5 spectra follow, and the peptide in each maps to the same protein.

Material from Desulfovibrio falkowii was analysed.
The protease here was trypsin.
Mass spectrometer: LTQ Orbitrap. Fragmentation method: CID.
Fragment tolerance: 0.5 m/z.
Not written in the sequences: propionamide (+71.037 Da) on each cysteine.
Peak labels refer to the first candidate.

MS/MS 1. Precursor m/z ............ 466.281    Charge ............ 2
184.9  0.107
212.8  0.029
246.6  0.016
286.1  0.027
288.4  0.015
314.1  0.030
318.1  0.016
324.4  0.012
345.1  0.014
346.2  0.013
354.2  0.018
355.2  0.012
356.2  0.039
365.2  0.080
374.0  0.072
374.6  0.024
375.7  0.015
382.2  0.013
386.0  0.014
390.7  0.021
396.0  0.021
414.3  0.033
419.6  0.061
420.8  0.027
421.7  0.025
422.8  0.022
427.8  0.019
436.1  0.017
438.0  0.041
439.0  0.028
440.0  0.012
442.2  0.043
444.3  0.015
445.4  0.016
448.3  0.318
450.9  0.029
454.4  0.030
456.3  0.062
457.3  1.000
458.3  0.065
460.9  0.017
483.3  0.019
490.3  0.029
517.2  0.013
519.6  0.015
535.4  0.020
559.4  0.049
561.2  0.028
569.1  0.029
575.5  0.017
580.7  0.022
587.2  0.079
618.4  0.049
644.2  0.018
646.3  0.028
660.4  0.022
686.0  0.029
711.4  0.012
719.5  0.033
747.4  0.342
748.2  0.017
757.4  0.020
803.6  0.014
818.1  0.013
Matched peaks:
646.3  y6
747.4  y7
184.9  b2
286.1  b3
587.2  b6
365.2  y7-18^2
569.1  b6-18
457.3  precursor-18^2
748.2  y7+i
Proposed peptide: ALTSTIVAR
Conf.: 0.99

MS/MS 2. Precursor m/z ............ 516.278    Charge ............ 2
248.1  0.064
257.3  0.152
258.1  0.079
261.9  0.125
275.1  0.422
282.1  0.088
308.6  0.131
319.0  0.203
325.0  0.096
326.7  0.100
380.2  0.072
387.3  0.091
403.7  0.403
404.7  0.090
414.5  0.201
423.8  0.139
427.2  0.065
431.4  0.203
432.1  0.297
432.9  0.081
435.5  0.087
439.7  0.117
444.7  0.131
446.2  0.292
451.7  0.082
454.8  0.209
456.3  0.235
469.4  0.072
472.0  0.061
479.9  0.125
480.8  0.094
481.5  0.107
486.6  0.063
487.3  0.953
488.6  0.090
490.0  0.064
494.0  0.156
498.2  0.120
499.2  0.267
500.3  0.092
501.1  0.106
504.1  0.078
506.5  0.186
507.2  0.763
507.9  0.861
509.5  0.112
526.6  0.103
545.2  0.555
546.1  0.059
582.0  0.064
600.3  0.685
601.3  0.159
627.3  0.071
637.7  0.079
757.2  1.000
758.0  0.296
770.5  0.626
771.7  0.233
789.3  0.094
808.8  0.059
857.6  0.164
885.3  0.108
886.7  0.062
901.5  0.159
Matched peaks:
275.1  y2
487.3  y4
600.3  y5
770.5  y7
261.9  b2
319.0  b3
432.1  b4
545.2  b5
757.2  b7
885.3  b8
507.2  precursor-18^2
432.9  b4+i
546.1  b5+i
601.3  y5+i
758.0  b7+i
771.7  y7+i
Proposed peptide: CSGILPDKK
Conf.: 0.99

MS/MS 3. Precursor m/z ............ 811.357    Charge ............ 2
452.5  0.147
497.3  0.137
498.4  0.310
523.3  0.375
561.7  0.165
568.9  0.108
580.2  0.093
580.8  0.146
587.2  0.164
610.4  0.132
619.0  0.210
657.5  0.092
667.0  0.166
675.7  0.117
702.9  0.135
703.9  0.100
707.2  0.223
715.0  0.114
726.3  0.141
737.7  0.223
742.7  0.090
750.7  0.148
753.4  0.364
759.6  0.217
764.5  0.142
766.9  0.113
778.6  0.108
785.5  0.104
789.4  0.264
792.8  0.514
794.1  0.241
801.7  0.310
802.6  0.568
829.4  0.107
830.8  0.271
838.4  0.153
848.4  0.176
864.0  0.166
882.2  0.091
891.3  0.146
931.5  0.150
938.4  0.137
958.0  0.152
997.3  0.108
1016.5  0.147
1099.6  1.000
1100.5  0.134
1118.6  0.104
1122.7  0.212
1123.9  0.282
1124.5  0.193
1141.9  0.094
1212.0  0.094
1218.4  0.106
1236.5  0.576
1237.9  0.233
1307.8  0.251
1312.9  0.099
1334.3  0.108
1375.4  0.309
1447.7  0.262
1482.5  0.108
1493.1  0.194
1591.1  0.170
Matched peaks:
737.7  y6
1099.6  y9
1236.5  y10
619.0  y10^2
1307.8  y11
523.3  b6
580.2  b7
1447.7  b14
802.6  precursor-18^2
1100.5  y9+i
Proposed peptide: GGTVAHGCMSGCMIR
Conf.: 0.99

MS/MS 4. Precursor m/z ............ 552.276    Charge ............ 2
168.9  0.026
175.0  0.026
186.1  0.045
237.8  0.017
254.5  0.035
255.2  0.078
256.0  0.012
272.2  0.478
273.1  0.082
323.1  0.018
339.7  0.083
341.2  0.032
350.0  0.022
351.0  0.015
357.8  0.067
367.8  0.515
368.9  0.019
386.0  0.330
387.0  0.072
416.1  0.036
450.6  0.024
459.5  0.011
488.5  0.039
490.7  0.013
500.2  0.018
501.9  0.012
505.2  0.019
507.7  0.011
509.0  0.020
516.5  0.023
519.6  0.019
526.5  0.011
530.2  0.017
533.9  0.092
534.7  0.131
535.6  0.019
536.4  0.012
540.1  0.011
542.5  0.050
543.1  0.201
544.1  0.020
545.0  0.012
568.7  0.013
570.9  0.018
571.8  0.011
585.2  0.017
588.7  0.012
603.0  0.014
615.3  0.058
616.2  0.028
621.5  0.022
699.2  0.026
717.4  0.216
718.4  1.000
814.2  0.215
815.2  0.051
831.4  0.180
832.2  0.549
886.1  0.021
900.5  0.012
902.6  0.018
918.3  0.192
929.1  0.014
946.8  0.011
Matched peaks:
175.0  y1
272.2  y2
718.4  y6
831.4  y7
416.1  y7^2
918.3  y8
186.1  b2
273.1  b3
717.4  b7
832.2  b8
699.2  b7-18
814.2  b8-18
543.1  precursor-18^2
815.2  b8-18+i
Proposed peptide: GQSLPAYDPR
Conf.: 0.99

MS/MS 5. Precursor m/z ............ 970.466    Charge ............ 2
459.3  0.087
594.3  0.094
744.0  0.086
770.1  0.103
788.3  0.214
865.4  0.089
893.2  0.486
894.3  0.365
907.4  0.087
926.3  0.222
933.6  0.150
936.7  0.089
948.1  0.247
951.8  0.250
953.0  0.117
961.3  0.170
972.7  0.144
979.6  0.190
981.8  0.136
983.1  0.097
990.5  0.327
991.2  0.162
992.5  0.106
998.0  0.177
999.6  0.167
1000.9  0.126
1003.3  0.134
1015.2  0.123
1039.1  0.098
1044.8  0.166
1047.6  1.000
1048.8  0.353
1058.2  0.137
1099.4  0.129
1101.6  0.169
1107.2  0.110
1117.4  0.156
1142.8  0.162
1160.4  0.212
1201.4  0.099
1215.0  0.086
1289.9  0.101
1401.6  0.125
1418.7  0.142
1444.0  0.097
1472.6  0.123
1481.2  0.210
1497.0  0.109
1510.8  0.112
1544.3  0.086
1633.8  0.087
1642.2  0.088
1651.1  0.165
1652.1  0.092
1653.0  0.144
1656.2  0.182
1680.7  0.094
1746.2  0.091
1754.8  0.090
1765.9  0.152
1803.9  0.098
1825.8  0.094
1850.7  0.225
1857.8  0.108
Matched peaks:
459.3  y5
1047.6  y10
1418.7  y13
990.5  b8
1765.9  b16
1101.6  b9-17
1633.8  b14-18
865.4  a7
Proposed peptide: TCVFEEIPQEYAGLGGR
Conf.: 0.99

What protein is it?
Aldehyde ferredoxin oxidoreductase C-terminal domain-containing protein (Defa_04250, A0ABQ0E5E6).

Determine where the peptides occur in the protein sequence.
TCVFEEIPQEYAGLGGR (13-29), ALTSTIVAR (30-38), GGTVAHGCMSGCMIR (286-300), CSGILPDKK (301-309), GQSLPAYDPR (413-422).

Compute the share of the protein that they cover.
The covered part amounts to 60 of 579 residues (10%).